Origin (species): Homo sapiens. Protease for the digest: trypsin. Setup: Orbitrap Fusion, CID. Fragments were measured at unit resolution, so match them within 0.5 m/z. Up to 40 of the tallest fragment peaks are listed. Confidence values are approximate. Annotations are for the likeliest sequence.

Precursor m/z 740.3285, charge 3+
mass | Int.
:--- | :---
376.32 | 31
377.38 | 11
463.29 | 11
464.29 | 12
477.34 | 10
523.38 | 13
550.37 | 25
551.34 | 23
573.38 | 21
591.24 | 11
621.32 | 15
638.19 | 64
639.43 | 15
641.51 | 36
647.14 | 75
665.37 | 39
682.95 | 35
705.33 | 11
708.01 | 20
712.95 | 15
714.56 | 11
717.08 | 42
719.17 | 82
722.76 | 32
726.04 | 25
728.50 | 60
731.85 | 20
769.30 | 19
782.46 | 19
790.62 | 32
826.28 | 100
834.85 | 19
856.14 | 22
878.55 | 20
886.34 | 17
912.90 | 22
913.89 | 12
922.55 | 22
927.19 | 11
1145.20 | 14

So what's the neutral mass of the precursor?
Neutral mass: 2217.964 Da; formula: (m/z − 1.00728) × 3.

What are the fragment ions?
y1 +K[TMT6plex] (376.32) | y2 +M[Oxidation] (523.38) | y3 +D (638.19) | y4 +M (769.30) | y5 +S (856.14) | y6 +A (927.19) | y6^2+ (464.29) | b4 (826.28) | b7^2+ +DGF (573.38) | b8^2+ +M[Oxidation] (647.14) | b10^2+ +AS (726.04) | b13^2+ +MDM[Oxidation] (922.55) | y3-17 (621.32) | b11-18^2+ (782.46) | y1 iso1 (377.38)

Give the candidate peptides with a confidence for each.
[TMT6plex]-C[Carbamidomethyl]LC[Carbamidomethyl]YDGFM[Oxidation]ASMDM[Oxidation]K[TMT6plex] [0.99]